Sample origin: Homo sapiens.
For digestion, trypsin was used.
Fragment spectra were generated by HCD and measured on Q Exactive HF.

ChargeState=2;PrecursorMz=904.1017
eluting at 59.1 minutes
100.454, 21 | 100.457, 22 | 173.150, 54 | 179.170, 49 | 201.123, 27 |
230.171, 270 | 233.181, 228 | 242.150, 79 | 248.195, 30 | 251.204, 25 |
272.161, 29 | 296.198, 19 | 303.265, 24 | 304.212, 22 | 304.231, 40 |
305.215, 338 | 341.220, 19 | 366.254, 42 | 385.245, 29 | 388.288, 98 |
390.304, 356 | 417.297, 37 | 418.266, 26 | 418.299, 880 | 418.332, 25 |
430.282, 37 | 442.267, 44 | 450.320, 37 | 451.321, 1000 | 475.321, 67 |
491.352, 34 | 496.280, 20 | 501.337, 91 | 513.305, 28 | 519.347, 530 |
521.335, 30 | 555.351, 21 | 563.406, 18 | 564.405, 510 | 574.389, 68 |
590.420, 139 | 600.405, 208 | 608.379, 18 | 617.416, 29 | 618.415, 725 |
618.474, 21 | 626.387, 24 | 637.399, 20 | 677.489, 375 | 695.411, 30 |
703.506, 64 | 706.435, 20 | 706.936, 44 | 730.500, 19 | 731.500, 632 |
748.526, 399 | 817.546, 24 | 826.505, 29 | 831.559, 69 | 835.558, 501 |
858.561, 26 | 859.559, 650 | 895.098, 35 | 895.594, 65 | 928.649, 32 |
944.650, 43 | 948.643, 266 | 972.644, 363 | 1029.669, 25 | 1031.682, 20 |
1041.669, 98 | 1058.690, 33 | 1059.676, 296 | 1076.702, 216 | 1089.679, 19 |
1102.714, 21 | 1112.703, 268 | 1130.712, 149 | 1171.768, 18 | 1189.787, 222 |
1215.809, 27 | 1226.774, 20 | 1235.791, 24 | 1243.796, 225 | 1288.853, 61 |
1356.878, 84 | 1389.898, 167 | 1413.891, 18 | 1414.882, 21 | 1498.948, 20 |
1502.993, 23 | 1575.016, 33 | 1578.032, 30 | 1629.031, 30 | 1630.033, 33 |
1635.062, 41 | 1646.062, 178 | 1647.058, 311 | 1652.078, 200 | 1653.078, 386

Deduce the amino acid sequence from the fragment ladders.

With a charge of 2+, the precursor at m/z 904.1017 amounts to 1806.189 Da as a neutral molecule.

Series: y; read from: C-terminus; start: water plus a proton (19.018):
y1 451.321: +432.303 = K(+304.21)
y2 564.405: +113.084 = L/I
y3 677.489: +113.084 = L/I
y4 748.526: +71.037 = A
y5 835.558: +87.032 = S
y6 948.643: +113.085 = L/I
y7 1076.702: +128.059 = Q
y8 1189.787: +113.085 = L/I
y9 1288.853: +99.066 = V
y10 1389.898: +101.045 = T
What is left from the last y ion to MH+: 417.30 = L/I with the terminal +304.21

b series, N-terminal end first, starting from the mass of a proton (1.007):
b1 418.299: +417.292 = L/I with the terminal +304.21
b2 519.347: +101.048 = T
b3 618.415: +99.068 = V
b4 731.500: +113.085 = L/I
b5 859.559: +128.059 = Q
b6 972.644: +113.085 = L/I
b7 1059.676: +87.032 = S
b8 1130.712: +71.036 = A
b9 1243.796: +113.084 = L/I
b10 1356.878: +113.082 = L/I
Last b ion to whole peptide (MH+, less water): 432.31 = K(+304.21)

[TMTpro]-ITVLQLSALLK[TMTpro], calculated mass 1806.184 Da, is the peptide that was matched. The mass differences alone cannot distinguish L from I.

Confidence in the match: high
Assignments: 201.123 = internal TV | 242.150 = internal LQ | 272.161 = internal LSA | 305.215 = whole tag | 341.220 = internal VLQ | 385.245 = internal LSAL | 390.304 = a1 | 418.299 = b1 | 442.267 = internal TVLQ | 451.321 = y1 | 491.352 = a2 | 501.337 = b2-H2O | 519.347 = b2 | 564.405 = y2 | 590.420 = a3 | 600.405 = b3-H2O | 618.415 = b3 | 677.489 = y3 | 703.506 = a4 | 731.500 = b4 | 748.526 = y4 | 817.546 = y5-H2O | 831.559 = a5 | 835.558 = y5 | 859.559 = b5 | 895.098 = p-H2O++ | 895.594 = p-NH3++ | 944.650 = a6 | 948.643 = y6 | 972.644 = b6 | 1031.682 = a7 | 1041.669 = b7-H2O | 1058.690 = y7-H2O | 1059.676 = b7 | 1076.702 = y7 | 1102.714 = a8 | 1112.703 = b8-H2O | 1130.712 = b8 | 1171.768 = y8-H2O | 1189.787 = y8 | 1215.809 = a9 | 1226.774 = b9-NH3 | 1243.796 = b9 | 1288.853 = y9 | 1356.878 = b10 | 1389.898 = y10